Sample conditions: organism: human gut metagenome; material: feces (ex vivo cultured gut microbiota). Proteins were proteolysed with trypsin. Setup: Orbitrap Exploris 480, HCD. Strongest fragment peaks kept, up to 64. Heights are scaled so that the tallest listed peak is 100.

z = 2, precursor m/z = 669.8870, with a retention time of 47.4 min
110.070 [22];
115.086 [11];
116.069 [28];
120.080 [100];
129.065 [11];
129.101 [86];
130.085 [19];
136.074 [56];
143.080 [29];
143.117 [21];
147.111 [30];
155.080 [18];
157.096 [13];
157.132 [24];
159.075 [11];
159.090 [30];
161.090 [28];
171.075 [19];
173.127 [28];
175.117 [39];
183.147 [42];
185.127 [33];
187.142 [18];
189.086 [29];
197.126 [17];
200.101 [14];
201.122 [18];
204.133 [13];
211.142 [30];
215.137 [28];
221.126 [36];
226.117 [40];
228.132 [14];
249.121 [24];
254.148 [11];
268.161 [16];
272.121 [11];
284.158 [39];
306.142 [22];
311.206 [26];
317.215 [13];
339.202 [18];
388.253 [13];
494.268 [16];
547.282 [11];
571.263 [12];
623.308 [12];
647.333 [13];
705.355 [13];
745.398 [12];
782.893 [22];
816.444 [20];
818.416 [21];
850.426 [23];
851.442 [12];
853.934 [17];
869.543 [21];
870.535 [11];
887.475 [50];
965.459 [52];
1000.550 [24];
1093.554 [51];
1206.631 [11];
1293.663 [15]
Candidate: AGPLLAAELDALGK
Probability: 99%
Alternatives: nothing close
PTMs: none | Molecular formula: C60H103N15O19 | Mass error: +3.0 ppm | Backbone bonds with an ion: 10 of 13 | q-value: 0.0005 | Residues the ladder does not order: A1-G2, E8-D10
Peak assignments:
129.07 → b2
129.10 → y1-H2O
130.09 → y1-NH3
147.11 → y1
204.13 → y2
226.12 → b3
311.21 → a4
317.22 → y3
339.20 → b4
388.25 → y4
745.40 → y7
816.44 → y8
887.48 → y9
1000.55 → y10